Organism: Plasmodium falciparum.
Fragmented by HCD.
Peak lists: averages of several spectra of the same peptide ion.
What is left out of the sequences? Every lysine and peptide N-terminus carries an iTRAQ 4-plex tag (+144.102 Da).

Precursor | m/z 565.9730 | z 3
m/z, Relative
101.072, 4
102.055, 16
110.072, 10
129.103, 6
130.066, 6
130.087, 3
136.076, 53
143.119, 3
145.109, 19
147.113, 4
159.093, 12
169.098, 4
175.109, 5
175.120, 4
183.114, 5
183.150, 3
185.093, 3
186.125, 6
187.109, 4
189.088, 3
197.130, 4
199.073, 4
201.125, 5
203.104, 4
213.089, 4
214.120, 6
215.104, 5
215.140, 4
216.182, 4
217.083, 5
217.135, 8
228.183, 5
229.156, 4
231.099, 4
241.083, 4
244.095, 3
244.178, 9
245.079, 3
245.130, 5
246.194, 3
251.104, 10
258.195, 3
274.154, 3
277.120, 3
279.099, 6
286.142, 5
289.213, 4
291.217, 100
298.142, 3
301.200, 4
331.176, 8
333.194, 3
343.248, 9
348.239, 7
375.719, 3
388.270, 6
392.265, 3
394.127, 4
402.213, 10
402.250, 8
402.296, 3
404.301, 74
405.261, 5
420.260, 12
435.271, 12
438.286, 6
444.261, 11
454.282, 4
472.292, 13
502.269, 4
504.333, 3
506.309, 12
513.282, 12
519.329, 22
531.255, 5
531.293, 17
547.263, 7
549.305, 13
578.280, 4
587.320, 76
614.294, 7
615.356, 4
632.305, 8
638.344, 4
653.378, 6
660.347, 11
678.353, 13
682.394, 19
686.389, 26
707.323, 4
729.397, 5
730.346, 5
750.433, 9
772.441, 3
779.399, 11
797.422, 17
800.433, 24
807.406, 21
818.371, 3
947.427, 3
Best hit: VVEDVNVDYDIK
How sure: firm, 99%
Close rivals: nothing close
Chemical formula: C70[13C]6H122N16[15N]2O25
Share of listed intensity explained: 54%
Bond coverage: 11 of 11
Peak annotations: 102.055 (immonium E), 136.076 (immonium Y), 145.109 (intact tag), 186.125 (internal-VN-CO), 187.109 (internal-DV-CO), 214.120 (internal-VN), 215.104 (internal-DV), 216.182 (a1), 217.083 (internal-ED-CO), 244.178 (b1), 245.079 (internal-ED), 251.104 (internal-DY-CO), 279.099 (internal-DY), 291.217 (y1), 343.248 (b2), 394.127 (internal-DYD), 404.301 (y2), 454.282 (b3-H2O), 472.292 (b3), 519.329 (y3), 587.320 (b4), 682.394 (y4), 686.389 (b5), 772.441 (a6), 797.422 (y5), 800.433 (b6)